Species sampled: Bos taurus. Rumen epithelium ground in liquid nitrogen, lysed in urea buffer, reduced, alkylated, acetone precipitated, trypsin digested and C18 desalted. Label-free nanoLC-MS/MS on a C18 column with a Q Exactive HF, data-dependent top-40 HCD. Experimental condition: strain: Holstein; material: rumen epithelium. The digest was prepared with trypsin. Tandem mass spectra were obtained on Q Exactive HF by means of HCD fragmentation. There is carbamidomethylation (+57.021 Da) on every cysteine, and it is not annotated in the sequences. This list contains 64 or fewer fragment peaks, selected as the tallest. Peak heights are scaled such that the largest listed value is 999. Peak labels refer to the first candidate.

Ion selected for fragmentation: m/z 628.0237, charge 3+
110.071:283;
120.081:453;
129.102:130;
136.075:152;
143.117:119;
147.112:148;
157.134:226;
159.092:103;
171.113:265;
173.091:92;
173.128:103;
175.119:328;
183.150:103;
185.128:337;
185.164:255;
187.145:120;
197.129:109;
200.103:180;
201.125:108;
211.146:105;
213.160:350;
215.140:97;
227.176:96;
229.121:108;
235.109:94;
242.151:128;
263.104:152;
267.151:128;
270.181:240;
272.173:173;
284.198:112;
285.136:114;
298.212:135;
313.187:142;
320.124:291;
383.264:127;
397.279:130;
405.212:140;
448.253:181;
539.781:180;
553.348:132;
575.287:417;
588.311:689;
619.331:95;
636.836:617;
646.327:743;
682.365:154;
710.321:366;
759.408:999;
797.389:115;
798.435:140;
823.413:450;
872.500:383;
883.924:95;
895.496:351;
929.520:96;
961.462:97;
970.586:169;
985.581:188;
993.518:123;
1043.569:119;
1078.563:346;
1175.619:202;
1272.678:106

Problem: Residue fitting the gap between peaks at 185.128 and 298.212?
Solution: Observed 113.084, residue mass 113.084, matched to leucine or isoleucine (L/I).

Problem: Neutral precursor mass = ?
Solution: Computed: 1881.049 Da. Method: (m/z − 1.00728) × 3.

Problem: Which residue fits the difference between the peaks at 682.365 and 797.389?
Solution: The step is 115.024; aspartate (D) has residue mass 115.027 and matches it.

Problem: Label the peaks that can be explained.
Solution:
m/z 110.071: immonium H
m/z 157.134: a2
m/z 175.119: y1
m/z 185.128: b2
m/z 298.212: b3
m/z 313.187: int IAQ
m/z 539.781: y9^2+
m/z 588.311: y10^2+
m/z 636.836: y11^2+
m/z 682.365: y5
m/z 797.389: y6
m/z 1078.563: y9
m/z 1175.619: y10
m/z 1272.678: y11

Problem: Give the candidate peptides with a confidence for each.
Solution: {"ALIAQLPPPAIDHEQLR": "99%"}

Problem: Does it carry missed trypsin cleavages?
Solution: Zero.

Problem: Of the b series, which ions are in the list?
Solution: b2 and b3.